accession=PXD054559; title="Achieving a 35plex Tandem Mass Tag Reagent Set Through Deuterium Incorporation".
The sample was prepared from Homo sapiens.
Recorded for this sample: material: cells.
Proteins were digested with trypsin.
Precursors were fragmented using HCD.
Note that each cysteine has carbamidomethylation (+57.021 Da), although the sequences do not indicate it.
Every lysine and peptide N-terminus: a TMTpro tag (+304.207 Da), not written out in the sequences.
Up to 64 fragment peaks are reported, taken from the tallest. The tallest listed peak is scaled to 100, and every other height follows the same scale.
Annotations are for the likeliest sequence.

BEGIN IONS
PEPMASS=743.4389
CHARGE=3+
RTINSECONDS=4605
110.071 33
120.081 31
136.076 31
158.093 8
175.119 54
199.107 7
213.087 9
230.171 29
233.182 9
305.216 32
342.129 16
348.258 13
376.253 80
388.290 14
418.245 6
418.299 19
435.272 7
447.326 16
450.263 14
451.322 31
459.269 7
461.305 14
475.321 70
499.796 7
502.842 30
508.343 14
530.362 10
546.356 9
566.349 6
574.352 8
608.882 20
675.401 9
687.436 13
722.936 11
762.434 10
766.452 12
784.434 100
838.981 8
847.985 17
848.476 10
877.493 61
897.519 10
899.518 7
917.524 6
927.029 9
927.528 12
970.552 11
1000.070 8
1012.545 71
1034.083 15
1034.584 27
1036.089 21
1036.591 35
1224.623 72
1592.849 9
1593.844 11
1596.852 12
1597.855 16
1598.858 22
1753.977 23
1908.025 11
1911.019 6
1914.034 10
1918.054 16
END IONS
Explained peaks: 784.434 y6, 376.253 b1, 1224.623 y10, 1012.545 y8, 475.321 b2, 877.493 y12^2, 175.119 y1, 305.216 cleaved tag, 120.081 immonium F, 136.076 immonium Y, 502.842 b4^2, 1753.977 y12, 608.882 b6^2, 847.985 b10^2, 447.326 a2, 348.258 a1, 766.452 b9^2, 927.528 y13^2 13C, 970.552 int PKPDLD, 722.936 b8^2, 530.362 int PK, 897.519 b11^2, 213.087 int PD, 927.029 y13^2, 838.981 b10-H2O^2, 158.093 y1-NH3, 435.272 y3, 418.245 y3-NH3
Plausible peptides:
#1 AVPKPDLDSYVFLR - 0.99
PTMs: only the fixed ones
Share of listed intensity explained: 62%
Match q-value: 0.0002
Order taken from the database: P3-K4, P5-D6, L7-D8, F12-L13